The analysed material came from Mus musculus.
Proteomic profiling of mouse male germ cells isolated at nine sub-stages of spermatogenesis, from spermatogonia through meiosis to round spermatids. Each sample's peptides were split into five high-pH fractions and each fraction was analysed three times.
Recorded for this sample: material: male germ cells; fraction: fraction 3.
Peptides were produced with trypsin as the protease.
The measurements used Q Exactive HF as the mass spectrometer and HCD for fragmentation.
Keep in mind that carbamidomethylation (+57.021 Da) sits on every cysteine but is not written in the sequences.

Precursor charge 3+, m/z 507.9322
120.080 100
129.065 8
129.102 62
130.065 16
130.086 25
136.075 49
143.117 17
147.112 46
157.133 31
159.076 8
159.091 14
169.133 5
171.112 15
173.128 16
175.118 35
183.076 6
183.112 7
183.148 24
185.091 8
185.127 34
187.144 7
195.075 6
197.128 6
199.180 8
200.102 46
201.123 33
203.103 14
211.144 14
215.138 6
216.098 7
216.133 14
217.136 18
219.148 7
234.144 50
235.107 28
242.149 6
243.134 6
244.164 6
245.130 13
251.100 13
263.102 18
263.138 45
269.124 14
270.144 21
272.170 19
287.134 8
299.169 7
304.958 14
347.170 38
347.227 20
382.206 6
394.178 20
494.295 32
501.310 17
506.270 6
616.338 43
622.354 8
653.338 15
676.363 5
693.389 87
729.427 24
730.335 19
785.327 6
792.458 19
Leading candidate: IAGGTSNEVAQFLSK, 0.99
Formula: C66H108N18O23; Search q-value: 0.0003; From protein: Epithelial splicing regulatory protein 1 (Esrp1, Q3US41); Protein positions: 307-321; Taxon: Mus musculus
Ion assignments: y1 at 147.112, y2 at 234.144, y3 at 347.227, y4 at 494.295, y5 at 622.354, y6 at 693.389, y7 at 792.458, b2 at 185.127, b3 at 242.149, b4 at 299.169, b8 at 730.335, y1-H2O at 129.102, y1-NH3 at 130.086, y2-H2O at 216.133, y6-NH3 at 676.363, b5-H2O at 382.206, a2 at 157.133, int. GGT at 216.098, int. AGGT at 287.134, int. AQF at 347.170, immonium F at 120.080